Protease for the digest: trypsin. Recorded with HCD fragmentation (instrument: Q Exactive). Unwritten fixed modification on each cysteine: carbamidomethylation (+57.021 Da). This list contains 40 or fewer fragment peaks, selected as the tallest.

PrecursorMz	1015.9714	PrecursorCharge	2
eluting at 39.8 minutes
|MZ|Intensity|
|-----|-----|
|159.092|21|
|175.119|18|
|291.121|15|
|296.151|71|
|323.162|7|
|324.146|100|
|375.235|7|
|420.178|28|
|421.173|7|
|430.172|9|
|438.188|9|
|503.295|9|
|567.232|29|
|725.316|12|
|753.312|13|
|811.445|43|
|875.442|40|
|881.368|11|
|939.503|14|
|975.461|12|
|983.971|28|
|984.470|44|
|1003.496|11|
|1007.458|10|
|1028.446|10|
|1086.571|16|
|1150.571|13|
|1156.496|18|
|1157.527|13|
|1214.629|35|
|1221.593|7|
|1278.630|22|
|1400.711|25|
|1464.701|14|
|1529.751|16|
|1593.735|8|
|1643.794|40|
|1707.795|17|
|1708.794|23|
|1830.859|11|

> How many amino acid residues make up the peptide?
It has 16 residues.

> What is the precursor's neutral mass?
Take the m/z, subtract 1.00728, multiply what remains by 2, and you get 2029.928 Da.

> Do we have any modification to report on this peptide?
Yes. Modification(s): oxidation on M12.

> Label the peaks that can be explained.
m/z 159.092: imm(W)
m/z 175.119: y1
m/z 296.151: a2
m/z 324.146: b2
m/z 375.235: y3
m/z 420.178: b3-H2O
m/z 430.172: internal WNE
m/z 438.188: b3
m/z 503.295: y4
m/z 567.232: b4
m/z 725.316: a5
m/z 753.312: b5
m/z 811.445: y7-CH4SO
m/z 875.442: y7
m/z 881.368: b7
m/z 939.503: y8-CH4SO
m/z 983.971: p-CH4SO²⁺
m/z 984.470: p-CH4SO²⁺ 13C
m/z 1003.496: y8
m/z 1007.458: p-NH3²⁺
m/z 1028.446: b8
m/z 1086.571: y9-CH4SO
m/z 1150.571: y9
m/z 1156.496: b9
m/z 1214.629: y11-CH4SO
m/z 1221.593: y10
m/z 1278.630: y11
m/z 1400.711: y12-CH4SO
m/z 1464.701: y12
m/z 1529.751: y13-CH4SO
m/z 1593.735: y13
m/z 1643.794: y14-CH4SO
m/z 1707.795: y14
m/z 1708.794: y14 13C

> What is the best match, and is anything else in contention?
HWNEWGAFQPQM(+15.99)QSLR, 99%

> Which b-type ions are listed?
b2, b3, b4, b5, b7, b8 and b9.